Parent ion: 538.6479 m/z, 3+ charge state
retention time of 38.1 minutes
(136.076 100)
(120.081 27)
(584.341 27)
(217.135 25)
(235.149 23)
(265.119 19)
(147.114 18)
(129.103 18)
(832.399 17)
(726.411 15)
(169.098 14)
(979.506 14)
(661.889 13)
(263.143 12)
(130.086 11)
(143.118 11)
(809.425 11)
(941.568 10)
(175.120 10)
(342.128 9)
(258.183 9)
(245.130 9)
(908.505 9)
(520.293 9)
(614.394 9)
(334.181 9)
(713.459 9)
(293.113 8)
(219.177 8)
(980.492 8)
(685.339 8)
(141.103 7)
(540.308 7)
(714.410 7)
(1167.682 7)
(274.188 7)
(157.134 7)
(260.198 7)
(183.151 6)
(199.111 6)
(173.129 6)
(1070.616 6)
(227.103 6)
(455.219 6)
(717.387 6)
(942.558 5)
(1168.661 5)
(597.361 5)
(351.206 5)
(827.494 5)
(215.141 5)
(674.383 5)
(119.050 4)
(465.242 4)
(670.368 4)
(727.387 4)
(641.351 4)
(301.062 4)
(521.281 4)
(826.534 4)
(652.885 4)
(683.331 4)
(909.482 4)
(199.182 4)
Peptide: VYALPEDLVEVK[+14.0157]PK
P(correct): 45%
Close rivals: VYALPEDLVE[+14.0157]VKPK, probability 15%
Same sequence; the site is what is uncertain.
Measured neutral mass: 1612.922 Da
Annotated peaks for the leading candidate:
129.10: y(1)-H2O
130.09: y(1)-NH3
136.08: Y immonium
147.11: y(1)
235.15: a(2)
245.13: b(2)-H2O
263.14: b(2)
334.18: b(3)
455.22: internal LPED
584.34: y(10)^2
597.36: y(5)-NH3
614.39: y(5)
683.33: internal PEDLVE
713.46: y(6)
826.53: y(7)
941.57: y(8)
1070.62: y(9)
1167.68: y(10)

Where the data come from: The sample analysed here came from Homo sapiens. Peptides were generated by digestion with trypsin. MS2 spectra: HCD, acquired on Q Exactive HF.